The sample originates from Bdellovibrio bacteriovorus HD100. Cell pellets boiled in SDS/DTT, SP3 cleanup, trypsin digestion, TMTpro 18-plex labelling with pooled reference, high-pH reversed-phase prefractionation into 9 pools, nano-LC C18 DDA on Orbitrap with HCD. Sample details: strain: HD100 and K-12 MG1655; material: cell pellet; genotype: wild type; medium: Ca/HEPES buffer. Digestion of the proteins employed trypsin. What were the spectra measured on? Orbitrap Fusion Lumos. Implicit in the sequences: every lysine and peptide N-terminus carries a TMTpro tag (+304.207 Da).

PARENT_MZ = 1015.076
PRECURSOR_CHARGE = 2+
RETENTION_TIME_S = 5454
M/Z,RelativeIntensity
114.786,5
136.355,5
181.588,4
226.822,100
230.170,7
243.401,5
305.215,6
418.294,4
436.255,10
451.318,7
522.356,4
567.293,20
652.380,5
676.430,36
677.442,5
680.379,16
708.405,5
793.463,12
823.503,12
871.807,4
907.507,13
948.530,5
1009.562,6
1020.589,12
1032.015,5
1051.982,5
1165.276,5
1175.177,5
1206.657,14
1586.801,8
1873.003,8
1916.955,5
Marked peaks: 451.318 -> y1 +K; 522.356 -> y2 +A; 676.430 -> y4 +PG; 823.503 -> y5 +F; 1009.562 -> y7 +AD; 436.255 -> b1 +M; 567.293 -> b2 +M; 680.379 -> b3 +I; 793.463 -> b4 +L; 907.507 -> b5 +N; 1020.589 -> b6 +L; 1206.657 -> b8 +AD; 652.380 -> a3; 305.215 -> intact tag
Plausible peptides:
1. MMILNLADFPGAK (almost certain)
PTMs: only the fixed ones
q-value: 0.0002
Source protein: Lipoprotein (Bd2371, Q6MKL7)
Order taken from the database: A7-D8, P10-G11